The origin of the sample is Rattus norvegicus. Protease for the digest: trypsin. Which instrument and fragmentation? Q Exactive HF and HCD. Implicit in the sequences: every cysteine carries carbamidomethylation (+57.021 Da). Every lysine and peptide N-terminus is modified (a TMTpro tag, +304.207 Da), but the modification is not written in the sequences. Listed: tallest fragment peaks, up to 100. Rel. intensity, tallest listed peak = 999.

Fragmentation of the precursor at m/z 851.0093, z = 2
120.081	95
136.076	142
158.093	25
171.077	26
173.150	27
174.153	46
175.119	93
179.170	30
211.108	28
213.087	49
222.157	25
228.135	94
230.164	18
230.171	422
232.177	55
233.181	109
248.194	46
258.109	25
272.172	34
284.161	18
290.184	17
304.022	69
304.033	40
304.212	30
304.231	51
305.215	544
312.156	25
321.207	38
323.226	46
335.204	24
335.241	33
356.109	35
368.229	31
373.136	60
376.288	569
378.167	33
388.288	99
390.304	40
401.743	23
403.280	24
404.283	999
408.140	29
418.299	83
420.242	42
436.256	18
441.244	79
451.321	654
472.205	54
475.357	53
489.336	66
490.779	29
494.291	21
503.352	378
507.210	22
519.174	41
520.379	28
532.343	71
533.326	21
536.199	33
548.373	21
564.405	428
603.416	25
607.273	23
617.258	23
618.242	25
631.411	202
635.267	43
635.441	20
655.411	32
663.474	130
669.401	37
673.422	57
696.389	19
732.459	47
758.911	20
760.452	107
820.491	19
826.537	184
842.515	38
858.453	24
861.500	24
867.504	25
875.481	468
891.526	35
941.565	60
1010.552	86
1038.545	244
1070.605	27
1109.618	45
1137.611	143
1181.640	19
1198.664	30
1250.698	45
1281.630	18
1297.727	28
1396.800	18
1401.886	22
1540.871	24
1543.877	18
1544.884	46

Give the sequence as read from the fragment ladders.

Neutral precursor mass: 1700.004 Da, from m/z 851.0093 at charge 2+.

The y-ion series, read from the C-terminus, with a start of 19.018 (water plus a proton):
y1 451.321: +432.303 = K(+304.21)
y2 564.405: +113.084 = L/I
y3 663.474: +99.069 = V
y4 826.537: +163.063 = Y
y5 941.565: +115.028 = D
y6 1070.605: +129.040 = E
y7 1198.664: +128.059 = Q
y8 1297.727: +99.063 = V
Remainder from the last y ion to MH+: 403.28 = V with the terminal +304.21

b series, reading in from the N-terminus, initial value a proton (1.007):
b1 404.283: +403.276 = V with the terminal +304.21
b2 503.352: +99.069 = V
b3 631.411: +128.059 = Q
b4 760.452: +129.041 = E
b5 875.481: +115.029 = D
b6 1038.545: +163.064 = Y
b7 1137.611: +99.066 = V
b8 1250.698: +113.087 = L/I
From the end of the b ladder to the whole peptide (MH+, less water): 432.30 = K(+304.21)

VVQEDYVLK, calculated mass 1700.001 Da, is the peptide that was matched. The steps do not tell L from I, so the letters chosen there are not shown by the ladders.

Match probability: 99%
Fragment matches: 136.076: Y immonium | 228.135: VQ internal | 258.109: QE internal | 305.215: intact tag | 373.136: QED internal | 376.288: a1 | 378.167: DYV internal | 404.283: b1 | 408.140: EDY internal | 451.321: y1 | 472.205: VQED internal | 475.357: a2 | 503.352: b2 | 507.210: EDYV internal | 536.199: QEDY internal | 564.405: y2 | 603.416: a3 | 631.411: b3 | 663.474: y3 | 732.459: a4 | 760.452: b4 | 826.537: y4 | 858.453: b5-NH3 | 875.481: b5 | 941.565: y5 | 1010.552: a6 | 1038.545: b6 | 1070.605: y6 | 1109.618: a7 | 1137.611: b7 | 1181.640: y7-NH3 | 1198.664: y7 | 1250.698: b8 | 1297.727: y8